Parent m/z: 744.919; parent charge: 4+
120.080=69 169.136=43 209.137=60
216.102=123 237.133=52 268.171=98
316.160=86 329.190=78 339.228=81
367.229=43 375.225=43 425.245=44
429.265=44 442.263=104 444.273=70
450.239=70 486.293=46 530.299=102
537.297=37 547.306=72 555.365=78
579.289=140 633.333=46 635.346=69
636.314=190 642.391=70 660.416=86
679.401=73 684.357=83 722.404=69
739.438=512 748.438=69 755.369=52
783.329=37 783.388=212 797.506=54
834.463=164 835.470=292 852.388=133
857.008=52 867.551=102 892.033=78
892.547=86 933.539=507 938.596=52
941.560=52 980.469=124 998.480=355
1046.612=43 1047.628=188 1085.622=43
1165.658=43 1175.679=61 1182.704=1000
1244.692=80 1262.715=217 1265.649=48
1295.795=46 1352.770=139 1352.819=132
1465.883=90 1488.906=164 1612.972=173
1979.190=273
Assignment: HVNVEGFSQPVAVFLGIPFAKPPLGSLR
How sure: firm, 99%
Mods: none
Elemental formula: C141H218N36O35
Calculated mass: 2975.6385 Da
Backbone bonds with an ion: 18 of 27
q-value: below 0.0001
From protein: Carboxylesterase 1F (Ces1f, Q91WU0)
Protein positions: 37-64
Observed mass: 2975.647 Da
Residues whose order the peaks leave open: H1-V2, N3-V4, S8-Q9, P18-F19, P23-R28
Ions assigned:
y6+: 642.391
y7+: 739.438
y8+: 867.551
y9+: 938.596
y11+: 1182.704
y12+: 1295.795
y13+: 1352.819
y14+: 1465.883
y15+: 1612.972
y17++: 892.033
y18++: 941.560
y19+: 1979.190
b2+: 237.133
b4+: 450.239
b5+: 579.289
b6+: 636.314
b7+: 783.388
b9+: 998.480
b12+: 1265.649
y11-NH3+: 1165.658
b8-H2O+: 852.388
b9-H2O+: 980.469
a2+: 209.137
imm F: 120.080

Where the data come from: The origin of the sample is Mus musculus. The enzyme used for digestion was trypsin. Instrument used: TripleTOF 5600.